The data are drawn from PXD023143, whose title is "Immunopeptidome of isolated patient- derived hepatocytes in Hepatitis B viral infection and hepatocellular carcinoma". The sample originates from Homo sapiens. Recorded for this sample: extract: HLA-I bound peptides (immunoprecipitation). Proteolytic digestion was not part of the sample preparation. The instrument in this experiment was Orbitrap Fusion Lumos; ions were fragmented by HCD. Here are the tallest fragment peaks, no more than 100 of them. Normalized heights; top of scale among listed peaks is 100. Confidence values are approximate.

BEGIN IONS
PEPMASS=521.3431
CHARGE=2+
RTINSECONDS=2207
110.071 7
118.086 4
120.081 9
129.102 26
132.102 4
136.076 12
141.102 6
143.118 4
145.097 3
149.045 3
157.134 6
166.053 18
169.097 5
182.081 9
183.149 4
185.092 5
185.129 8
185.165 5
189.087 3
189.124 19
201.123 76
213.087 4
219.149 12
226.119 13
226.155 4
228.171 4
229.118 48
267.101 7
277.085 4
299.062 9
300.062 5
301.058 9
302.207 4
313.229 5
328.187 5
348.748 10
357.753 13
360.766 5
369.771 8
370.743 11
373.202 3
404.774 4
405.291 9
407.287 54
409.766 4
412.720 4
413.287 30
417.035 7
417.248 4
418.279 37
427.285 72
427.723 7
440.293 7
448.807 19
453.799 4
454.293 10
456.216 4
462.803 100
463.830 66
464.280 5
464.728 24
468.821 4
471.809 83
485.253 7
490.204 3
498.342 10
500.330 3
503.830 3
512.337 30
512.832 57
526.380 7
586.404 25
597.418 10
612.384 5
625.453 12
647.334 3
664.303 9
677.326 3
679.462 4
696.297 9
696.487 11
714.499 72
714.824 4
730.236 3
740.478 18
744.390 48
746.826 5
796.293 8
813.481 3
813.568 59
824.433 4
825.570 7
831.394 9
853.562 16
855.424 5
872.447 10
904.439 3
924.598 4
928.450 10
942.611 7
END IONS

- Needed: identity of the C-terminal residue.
  V (valine).

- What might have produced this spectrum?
  DLVKRKIAV, probability 99%

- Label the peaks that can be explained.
  y1: 118.09
y2: 189.12
y3: 302.21
y5: 586.40
y6: 714.50
y6^2: 357.75
y7: 813.57
y7^2: 407.29
y8^2: 463.83
b2: 229.12
b3: 328.19
b5: 612.38
b6: 740.48
b6^2: 370.74
b7: 853.56
b7^2: 427.29
b8: 924.60
b8^2: 462.80
b7-18^2: 418.28
b8-18^2: 453.80
b8-17^2: 454.29
a2: 201.12
a7: 825.57
precursor-18^2: 512.34
precursor-17^2: 512.83
internal IA-28: 157.13
internal IA: 185.13
internal VK: 228.17
internal KRKI: 526.38
Probable co-eluting peptide: APQPTEERL [z=2] - y1 132.10, b2 169.10, y3 417.25, y5 647.33, y6 744.39, y7 872.45